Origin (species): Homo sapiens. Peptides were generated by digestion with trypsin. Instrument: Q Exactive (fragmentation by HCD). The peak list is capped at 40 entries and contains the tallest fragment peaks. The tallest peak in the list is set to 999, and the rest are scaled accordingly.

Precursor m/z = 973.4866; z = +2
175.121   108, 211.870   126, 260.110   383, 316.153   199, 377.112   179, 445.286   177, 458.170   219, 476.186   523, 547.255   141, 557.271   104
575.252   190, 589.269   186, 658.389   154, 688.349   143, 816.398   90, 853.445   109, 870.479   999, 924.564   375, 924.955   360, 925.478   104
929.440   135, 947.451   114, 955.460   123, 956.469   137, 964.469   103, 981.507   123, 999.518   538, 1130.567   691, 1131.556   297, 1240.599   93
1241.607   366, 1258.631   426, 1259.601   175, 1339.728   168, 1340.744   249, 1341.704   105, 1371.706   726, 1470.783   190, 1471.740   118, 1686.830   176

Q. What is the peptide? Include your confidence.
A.
#1 VC[Carbamidomethyl]SEVLQMEPDNVNALK [almost certain]

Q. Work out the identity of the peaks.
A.
* 260.11 = b2
* 316.15 = int(SEV)
* 445.29 = y4
* 458.17 = b4-H2O
* 476.19 = b4
* 557.27 = y10-NH3^2
* 575.25 = b5
* 658.39 = y6
* 688.35 = b6
* 816.40 = b7
* 853.45 = y8-NH3
* 870.48 = y8
* 929.44 = b8-H2O
* 947.45 = b8
* 964.47 = precursor-H2O^2
* 981.51 = y9-H2O
* 999.52 = y9
* 1130.57 = y10
* 1240.60 = y11-H2O
* 1241.61 = y11-NH3
* 1258.63 = y11
* 1371.71 = y12
* 1470.78 = y13
* 1686.83 = y15

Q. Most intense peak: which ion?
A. The peak at m/z 870.479 is y8: the last 8 residues (PDNVNALK), charge 1+.

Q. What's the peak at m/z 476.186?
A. m/z 476.186 is labelled b4, which refers to the first 4 residues (VCSE), charge 1+.

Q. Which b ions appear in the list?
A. b2, b4, b5, b6, b7 and b8.

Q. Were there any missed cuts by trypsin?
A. None were missed.